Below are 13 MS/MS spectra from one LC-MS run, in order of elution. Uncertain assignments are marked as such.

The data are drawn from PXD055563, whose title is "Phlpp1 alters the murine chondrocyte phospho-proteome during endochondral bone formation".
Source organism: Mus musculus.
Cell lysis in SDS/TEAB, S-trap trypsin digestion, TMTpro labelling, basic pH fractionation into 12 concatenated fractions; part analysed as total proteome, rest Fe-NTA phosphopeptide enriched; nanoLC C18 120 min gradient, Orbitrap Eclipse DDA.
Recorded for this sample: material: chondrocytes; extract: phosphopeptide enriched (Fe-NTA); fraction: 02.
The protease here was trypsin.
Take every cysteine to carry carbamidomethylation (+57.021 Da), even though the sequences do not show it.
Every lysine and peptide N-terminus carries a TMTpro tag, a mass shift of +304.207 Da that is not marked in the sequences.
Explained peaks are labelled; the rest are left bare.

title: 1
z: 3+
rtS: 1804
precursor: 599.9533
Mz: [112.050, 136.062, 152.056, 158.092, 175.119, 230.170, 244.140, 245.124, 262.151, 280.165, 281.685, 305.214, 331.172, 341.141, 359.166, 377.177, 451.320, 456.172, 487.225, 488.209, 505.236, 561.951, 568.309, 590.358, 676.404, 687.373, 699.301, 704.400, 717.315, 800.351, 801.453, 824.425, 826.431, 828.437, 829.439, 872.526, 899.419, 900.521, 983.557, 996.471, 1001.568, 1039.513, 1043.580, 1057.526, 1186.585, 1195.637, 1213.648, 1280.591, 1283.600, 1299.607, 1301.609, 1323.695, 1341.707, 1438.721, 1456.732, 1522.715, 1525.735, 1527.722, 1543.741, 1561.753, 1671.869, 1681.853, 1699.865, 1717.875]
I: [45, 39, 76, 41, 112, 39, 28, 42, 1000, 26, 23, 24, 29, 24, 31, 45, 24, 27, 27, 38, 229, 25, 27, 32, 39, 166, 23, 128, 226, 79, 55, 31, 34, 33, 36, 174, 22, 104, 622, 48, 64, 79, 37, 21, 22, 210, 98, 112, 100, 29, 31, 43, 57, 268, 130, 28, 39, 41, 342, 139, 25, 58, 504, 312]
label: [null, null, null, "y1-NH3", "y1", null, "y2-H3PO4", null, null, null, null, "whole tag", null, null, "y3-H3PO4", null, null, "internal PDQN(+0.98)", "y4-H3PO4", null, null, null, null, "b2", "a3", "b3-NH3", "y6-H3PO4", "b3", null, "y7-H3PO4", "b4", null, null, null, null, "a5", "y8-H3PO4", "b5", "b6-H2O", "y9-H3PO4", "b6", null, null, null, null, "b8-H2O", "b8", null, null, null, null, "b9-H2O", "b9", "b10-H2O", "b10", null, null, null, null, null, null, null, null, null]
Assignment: RENPVTPDQN(+0.98)S(+79.97)R
P(correct): 85%
Also possible: something unlisted, probability 15%
Mass error: +0.1 ppm
Organism: Mus musculus
Neutral mass: 1796.838 Da
Order not shown by the fragments: R1-E2, P7-D8

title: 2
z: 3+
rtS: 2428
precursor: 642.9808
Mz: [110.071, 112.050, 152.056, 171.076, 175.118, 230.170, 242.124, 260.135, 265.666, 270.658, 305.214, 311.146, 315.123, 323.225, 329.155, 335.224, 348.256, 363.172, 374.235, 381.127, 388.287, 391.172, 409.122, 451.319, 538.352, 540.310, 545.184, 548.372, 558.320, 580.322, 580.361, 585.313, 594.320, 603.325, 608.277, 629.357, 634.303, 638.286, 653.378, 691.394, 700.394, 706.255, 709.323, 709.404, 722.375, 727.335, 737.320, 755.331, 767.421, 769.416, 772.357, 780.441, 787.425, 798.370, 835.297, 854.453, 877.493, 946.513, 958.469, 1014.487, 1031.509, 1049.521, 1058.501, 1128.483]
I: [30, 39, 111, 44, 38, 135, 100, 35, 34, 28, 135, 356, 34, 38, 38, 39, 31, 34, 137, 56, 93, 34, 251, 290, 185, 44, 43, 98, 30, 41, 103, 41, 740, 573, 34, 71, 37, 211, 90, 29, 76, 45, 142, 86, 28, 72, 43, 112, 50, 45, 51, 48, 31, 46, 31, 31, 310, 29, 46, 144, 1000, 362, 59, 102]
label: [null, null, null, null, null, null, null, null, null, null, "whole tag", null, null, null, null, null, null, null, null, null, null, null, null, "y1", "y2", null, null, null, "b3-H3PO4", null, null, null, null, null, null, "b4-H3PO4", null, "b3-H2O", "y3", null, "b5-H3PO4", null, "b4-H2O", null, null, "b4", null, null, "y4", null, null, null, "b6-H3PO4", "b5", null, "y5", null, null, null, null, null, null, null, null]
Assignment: S(+79.97)PSAASTSSNDSK
P(correct): 99%
Mass error: -1.2 ppm
Organism: Mus musculus
Neutral mass: 1925.921 Da
Order not shown by the fragments: S1-A4, S6-S8

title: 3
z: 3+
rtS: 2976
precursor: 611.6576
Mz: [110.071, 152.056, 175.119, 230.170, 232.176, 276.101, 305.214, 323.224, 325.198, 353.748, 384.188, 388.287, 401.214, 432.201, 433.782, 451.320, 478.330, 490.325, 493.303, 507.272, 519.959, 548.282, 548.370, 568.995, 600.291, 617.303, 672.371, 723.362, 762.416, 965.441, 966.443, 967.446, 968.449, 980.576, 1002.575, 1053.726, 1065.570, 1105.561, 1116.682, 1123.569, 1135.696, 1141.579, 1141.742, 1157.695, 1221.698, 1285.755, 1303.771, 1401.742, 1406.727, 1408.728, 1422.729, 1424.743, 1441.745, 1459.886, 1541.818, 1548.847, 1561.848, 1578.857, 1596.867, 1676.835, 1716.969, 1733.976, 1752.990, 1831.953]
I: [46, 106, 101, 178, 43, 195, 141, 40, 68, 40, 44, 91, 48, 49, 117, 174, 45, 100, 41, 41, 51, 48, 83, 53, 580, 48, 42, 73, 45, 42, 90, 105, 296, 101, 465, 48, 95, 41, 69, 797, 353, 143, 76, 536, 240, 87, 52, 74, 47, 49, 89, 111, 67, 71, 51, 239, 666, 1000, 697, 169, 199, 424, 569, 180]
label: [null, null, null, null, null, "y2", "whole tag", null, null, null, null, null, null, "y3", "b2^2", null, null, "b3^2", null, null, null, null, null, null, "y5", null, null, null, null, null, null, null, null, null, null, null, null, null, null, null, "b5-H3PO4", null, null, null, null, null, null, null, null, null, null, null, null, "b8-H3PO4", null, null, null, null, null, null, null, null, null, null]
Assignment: KEISS(+79.97)PARPC
P(correct): 50%
Also possible: KEIS(+79.97)SPARPC, probability 15%; something unlisted, probability 35%
Neutral mass: 1831.951 Da

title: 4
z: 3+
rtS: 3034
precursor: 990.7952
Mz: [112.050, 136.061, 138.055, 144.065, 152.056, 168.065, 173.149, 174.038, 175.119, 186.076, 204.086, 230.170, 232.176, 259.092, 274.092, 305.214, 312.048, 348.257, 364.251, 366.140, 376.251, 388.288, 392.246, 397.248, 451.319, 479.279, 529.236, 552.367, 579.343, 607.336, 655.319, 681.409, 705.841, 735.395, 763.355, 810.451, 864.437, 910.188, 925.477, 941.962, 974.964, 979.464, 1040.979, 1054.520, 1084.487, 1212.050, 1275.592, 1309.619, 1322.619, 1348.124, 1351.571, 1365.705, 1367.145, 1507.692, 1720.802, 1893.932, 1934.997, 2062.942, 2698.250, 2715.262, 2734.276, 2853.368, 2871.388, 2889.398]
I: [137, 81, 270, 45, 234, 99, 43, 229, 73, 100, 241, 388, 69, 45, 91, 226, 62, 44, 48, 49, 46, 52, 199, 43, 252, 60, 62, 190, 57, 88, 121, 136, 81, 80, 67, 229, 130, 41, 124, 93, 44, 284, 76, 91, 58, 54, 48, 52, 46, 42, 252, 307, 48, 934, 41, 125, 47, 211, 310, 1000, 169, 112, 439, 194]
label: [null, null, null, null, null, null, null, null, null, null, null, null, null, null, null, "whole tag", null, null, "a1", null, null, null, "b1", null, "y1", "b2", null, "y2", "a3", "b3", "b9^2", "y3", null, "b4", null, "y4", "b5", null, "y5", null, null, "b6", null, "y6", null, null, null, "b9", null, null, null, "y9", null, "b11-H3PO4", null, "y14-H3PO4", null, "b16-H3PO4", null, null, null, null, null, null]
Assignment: SSQQEDSSRES(+79.97)PTLEDEETK
P(correct): 95%
Mass error: +0.1 ppm
Organism: Mus musculus
Neutral mass: 2969.364 Da
Order not shown by the fragments: S7-R9, E10-S11, P12-L14

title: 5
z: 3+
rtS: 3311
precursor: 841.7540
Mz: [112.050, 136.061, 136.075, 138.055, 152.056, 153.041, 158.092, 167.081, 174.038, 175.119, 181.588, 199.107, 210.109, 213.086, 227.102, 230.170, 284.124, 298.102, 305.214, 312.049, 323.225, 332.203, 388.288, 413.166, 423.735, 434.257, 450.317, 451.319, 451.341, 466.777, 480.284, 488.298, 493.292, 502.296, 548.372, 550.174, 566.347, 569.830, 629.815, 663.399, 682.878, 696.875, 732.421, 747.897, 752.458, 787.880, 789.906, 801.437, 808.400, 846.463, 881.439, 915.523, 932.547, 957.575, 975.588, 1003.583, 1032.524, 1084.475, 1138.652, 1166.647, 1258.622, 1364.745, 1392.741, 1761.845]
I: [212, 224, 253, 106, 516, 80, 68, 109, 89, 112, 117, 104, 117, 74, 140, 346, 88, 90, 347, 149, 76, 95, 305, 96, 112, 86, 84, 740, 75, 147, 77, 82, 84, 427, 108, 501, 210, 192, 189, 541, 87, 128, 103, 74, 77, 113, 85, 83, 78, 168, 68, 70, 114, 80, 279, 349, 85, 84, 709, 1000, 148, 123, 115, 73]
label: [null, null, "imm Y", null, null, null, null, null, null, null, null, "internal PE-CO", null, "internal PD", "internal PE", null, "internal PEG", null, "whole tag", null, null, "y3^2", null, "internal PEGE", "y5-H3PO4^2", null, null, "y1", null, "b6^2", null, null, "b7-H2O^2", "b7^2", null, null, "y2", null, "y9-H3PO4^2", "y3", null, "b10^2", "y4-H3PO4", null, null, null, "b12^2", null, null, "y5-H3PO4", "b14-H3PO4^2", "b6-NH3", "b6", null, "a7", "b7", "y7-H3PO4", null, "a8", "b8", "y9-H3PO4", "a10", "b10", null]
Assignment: RVEAATAYPEGENS(+79.97)PDK picked at isotope +1
P(correct): 99%
Organism: Mus musculus
Neutral mass: 2522.240 Da (M+1 peak)
Order not shown by the fragments: R1-T6, P9-E10, G11-E12, N13-S14

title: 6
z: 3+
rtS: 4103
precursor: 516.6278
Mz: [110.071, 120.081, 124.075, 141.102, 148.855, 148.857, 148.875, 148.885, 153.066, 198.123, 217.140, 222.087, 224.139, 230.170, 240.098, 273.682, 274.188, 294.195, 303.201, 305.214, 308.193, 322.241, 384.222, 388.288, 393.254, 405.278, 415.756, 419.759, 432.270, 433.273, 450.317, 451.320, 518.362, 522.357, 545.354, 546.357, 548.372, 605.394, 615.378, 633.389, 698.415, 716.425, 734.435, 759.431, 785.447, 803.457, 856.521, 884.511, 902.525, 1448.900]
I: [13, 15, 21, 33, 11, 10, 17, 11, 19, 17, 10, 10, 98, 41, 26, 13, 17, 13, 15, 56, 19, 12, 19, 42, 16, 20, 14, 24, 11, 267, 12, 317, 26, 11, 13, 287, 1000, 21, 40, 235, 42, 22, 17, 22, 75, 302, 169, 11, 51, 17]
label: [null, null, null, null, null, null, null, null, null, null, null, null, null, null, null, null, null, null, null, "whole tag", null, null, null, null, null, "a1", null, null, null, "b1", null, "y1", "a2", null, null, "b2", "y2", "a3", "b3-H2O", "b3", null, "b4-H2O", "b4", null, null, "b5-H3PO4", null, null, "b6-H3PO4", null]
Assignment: QLSTS(+79.97)VPK
P(correct): 95%
Mass error: -0.1 ppm
Organism: Mus musculus
Neutral mass: 1546.862 Da
Order not shown by the fragments: S5-V6

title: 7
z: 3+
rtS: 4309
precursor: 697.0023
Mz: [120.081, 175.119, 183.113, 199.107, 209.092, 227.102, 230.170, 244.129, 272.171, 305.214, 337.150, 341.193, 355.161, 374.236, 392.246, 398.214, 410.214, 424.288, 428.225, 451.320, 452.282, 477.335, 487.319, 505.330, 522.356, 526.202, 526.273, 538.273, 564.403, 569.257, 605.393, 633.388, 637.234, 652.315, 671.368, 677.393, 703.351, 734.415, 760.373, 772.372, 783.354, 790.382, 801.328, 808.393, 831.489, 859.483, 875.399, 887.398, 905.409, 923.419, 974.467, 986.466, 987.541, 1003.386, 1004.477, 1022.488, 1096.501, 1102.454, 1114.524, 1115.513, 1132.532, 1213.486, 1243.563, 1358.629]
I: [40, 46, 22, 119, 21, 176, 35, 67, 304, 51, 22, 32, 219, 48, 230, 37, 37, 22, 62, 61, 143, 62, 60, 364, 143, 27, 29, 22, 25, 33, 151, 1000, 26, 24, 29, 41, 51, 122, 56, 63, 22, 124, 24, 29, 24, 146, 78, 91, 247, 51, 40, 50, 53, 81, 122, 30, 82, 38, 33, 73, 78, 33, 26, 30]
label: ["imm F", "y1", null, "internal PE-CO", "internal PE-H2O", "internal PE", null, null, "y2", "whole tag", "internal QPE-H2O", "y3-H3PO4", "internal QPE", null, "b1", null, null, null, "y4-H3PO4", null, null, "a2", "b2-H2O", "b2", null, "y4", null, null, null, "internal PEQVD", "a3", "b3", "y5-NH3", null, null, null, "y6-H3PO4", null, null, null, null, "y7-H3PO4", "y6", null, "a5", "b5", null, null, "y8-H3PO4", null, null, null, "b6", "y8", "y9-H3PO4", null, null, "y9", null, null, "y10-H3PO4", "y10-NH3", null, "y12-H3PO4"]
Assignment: SLQPEQVDSFQSS(+79.97)PR
P(correct): 90%
Also possible: SLQPEQVDSFQS(+79.97)SPR, probability 10%
Mass error: +0.1 ppm
Organism: Mus musculus
Neutral mass: 2087.985 Da
Order not shown by the fragments: P4-E5, D8-S9, F10-Q11, S12-S13

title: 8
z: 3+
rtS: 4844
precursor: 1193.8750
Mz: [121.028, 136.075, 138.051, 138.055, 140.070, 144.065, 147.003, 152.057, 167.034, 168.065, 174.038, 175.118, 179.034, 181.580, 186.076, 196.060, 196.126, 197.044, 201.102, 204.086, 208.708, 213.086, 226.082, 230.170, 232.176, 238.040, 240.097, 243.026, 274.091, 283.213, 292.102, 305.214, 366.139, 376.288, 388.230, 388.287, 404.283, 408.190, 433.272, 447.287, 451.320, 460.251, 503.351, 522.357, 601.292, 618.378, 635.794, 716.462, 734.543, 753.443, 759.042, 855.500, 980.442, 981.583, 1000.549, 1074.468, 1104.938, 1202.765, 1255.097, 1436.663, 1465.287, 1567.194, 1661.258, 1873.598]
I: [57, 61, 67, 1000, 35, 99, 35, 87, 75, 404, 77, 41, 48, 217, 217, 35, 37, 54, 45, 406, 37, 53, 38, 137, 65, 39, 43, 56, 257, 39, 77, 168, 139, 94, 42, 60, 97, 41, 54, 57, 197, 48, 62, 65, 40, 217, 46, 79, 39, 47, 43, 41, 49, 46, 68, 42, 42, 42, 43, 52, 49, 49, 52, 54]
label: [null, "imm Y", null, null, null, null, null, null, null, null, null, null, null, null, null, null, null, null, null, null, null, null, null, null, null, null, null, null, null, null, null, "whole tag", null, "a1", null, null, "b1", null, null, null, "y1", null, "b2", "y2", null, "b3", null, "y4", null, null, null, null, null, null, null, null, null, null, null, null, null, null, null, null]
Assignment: VVDY(+79.97)SQFQESDDADEDYGRDSGPPAK picked at isotope +1
P(correct): 20%
Also possible: VVDYS(+79.97)QFQESDDADEDYGRDSGPPAK picked at isotope +1, probability 15%; VVDYSQFQESDDADEDY(+79.97)GRDSGPPAK picked at isotope +1, probability 10%; VVDYSQFQESDDADEDYGRDS(+79.97)GPPAK picked at isotope +1, probability 10%; something unlisted, probability 45%
Neutral mass: 3578.603 Da (M+1 peak)

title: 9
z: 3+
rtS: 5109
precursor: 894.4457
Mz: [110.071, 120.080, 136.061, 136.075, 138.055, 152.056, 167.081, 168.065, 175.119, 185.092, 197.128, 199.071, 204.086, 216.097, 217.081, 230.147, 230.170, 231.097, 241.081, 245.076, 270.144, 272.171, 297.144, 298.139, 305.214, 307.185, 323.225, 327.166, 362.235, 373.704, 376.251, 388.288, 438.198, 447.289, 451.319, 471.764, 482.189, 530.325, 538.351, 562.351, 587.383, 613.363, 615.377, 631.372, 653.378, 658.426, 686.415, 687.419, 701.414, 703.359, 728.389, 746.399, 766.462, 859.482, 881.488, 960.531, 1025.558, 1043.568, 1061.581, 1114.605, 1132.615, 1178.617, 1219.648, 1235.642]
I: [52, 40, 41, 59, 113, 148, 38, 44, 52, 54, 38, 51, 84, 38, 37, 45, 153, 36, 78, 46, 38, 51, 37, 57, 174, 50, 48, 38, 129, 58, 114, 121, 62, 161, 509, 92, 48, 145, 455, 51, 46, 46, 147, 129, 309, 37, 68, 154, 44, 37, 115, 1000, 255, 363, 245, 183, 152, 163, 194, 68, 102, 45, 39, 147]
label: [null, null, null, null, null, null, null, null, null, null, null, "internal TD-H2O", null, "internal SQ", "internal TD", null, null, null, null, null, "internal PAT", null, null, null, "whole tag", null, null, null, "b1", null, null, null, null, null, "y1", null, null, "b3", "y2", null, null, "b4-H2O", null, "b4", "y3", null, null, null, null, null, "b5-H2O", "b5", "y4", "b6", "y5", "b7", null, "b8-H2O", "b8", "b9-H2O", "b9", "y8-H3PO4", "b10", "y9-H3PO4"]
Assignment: GPATDITTASQGDS(+79.97)LDLDSK picked at isotope +1
P(correct): 98%
Organism: Mus musculus
Neutral mass: 2680.315 Da (M+1 peak)
Order not shown by the fragments: P2-A3, Q11-L15

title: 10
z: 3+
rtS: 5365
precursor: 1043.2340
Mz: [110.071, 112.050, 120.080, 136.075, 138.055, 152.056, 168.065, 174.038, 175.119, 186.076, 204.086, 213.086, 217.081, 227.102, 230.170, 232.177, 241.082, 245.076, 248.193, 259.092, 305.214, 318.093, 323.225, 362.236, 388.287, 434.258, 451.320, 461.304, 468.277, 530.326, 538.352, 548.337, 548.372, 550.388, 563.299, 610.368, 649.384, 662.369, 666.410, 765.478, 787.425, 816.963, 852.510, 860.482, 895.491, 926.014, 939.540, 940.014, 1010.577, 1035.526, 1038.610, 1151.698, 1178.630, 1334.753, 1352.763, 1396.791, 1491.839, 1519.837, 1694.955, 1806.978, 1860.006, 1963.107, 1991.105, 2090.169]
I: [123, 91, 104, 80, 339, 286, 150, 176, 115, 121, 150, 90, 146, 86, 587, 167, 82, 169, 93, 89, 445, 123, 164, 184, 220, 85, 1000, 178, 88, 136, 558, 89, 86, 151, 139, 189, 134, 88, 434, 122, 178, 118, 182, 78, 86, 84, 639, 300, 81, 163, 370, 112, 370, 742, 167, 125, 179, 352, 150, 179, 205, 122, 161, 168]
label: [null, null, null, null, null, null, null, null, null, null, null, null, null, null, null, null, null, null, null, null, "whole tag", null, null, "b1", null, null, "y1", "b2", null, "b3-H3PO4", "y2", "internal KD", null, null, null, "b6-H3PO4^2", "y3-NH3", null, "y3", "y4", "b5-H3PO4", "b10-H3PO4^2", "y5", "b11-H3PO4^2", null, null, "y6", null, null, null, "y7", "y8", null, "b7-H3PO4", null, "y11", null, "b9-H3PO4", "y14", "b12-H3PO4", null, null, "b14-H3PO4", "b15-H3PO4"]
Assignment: GVS(+79.97)QEKDGQISSAIVSSVQSK picked at isotope +1
P(correct): 99%
Organism: Mus musculus
Neutral mass: 3126.680 Da (M+1 peak)
Order not shown by the fragments: S3-D7, G8-I10, S11-A13

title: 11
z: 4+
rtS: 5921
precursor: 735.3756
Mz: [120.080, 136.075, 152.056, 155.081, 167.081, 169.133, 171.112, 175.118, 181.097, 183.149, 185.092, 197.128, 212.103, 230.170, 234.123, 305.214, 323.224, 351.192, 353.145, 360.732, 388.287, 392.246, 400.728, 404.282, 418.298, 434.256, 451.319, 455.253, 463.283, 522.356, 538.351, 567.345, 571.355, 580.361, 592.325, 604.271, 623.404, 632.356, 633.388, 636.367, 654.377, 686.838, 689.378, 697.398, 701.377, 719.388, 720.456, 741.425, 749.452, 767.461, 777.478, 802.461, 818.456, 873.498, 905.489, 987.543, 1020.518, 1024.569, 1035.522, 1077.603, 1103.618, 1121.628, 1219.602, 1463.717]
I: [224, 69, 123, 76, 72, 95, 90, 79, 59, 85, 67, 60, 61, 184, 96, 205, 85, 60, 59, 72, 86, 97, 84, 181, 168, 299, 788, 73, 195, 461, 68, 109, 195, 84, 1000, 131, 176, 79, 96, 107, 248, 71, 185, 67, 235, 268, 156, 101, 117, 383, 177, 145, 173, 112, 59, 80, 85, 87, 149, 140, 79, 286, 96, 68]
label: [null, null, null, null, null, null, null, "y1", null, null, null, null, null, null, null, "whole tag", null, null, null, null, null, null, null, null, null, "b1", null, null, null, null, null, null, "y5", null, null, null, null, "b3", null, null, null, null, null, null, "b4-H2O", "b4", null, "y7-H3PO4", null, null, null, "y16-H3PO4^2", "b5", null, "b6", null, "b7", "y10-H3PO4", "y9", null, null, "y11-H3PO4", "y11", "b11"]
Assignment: EPTSVSDSENIAAIPSPVTS(+79.97)PVLSR picked at isotope +1
P(correct): 85%
Also possible: EPTSVSDSENIAAIPSPVT(+79.97)SPVLSR picked at isotope +1, probability 15%
Organism: Mus musculus
Neutral mass: 2937.473 Da (M+1 peak)
Order not shown by the fragments: P2-T3, S8-I11, A12-I14, P15-S16, P17-S20, P21-S24

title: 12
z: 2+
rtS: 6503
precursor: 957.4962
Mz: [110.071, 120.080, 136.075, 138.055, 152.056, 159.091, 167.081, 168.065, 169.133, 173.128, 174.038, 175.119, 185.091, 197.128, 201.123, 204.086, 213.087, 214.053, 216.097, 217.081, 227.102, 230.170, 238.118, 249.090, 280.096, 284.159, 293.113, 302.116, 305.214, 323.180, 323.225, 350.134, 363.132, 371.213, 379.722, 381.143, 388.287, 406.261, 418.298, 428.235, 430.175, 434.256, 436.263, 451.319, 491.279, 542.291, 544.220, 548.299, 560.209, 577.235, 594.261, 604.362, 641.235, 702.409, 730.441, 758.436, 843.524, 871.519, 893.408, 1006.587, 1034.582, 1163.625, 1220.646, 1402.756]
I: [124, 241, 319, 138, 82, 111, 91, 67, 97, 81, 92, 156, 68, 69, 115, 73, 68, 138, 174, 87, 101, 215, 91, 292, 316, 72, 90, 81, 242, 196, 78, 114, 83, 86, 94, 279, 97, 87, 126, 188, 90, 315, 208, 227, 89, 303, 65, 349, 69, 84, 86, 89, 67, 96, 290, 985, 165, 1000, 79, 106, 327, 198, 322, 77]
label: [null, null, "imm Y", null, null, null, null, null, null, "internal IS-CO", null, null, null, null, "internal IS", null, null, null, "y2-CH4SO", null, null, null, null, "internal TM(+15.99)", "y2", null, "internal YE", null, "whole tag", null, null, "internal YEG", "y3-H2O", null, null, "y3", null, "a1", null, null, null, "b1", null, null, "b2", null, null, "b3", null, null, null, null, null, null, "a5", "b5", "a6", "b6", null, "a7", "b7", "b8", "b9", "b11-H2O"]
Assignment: EGGPLLYEGISLTM(+15.99)N
P(correct): 99%
Mass error: +0.1 ppm
Organism: Mus musculus
Neutral mass: 1912.978 Da
Order not shown by the fragments: P4-L5, I10-L12, M14-N15

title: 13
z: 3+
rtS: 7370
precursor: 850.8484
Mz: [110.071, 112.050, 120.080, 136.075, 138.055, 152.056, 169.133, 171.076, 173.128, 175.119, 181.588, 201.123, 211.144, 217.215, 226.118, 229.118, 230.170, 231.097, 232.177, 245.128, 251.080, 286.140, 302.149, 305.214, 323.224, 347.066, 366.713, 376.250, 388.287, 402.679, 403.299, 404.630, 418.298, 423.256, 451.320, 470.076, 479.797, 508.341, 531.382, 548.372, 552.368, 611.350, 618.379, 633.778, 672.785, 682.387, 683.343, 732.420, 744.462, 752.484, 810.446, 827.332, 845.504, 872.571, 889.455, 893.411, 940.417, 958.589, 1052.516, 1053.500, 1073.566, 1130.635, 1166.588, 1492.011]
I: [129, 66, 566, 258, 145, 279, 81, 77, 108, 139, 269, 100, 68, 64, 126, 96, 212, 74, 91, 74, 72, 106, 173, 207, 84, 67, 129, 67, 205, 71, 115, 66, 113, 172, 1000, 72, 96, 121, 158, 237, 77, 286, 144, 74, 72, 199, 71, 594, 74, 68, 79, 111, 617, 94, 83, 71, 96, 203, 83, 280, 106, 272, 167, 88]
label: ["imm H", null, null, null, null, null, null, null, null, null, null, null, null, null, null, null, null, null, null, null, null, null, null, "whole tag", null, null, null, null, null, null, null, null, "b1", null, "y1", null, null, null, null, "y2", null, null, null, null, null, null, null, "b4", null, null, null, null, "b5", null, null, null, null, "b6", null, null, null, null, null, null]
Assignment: INEALITTILHLLN(+0.98)HPK picked at isotope +1
P(correct): 70%
Also possible: something unlisted, probability 30%
Neutral mass: 2549.523 Da (M+1 peak)